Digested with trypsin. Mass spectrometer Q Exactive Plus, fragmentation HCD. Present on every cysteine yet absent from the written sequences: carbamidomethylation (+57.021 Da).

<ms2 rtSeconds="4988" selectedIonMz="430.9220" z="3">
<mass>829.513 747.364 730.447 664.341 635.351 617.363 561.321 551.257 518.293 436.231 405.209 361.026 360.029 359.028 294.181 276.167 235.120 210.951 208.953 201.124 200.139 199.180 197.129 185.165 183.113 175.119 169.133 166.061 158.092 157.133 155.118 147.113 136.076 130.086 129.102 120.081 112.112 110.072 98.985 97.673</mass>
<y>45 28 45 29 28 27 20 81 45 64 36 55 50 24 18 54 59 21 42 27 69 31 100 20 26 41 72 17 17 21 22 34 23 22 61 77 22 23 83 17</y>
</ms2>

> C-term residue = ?
Arginine (R)

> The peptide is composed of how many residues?
11 residues.

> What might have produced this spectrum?
NLPHVLVLETR [99%]

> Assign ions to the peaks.
110.072 immonium H; 158.092 y1-17; 175.119 y1; 200.139 a2; 276.167 y2; 405.209 y3; 518.293 y4; 561.321 b5; 617.363 y5; 730.447 y6; 829.513 y7

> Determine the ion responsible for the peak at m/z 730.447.
The peak at m/z 730.447 is the ion y6, which here means the last 6 residues (LVLETR), charge 1+.

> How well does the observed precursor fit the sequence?
The theoretical value, m/z 430.9225, yields a relative error of -1.1 ppm.

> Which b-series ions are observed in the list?
b5.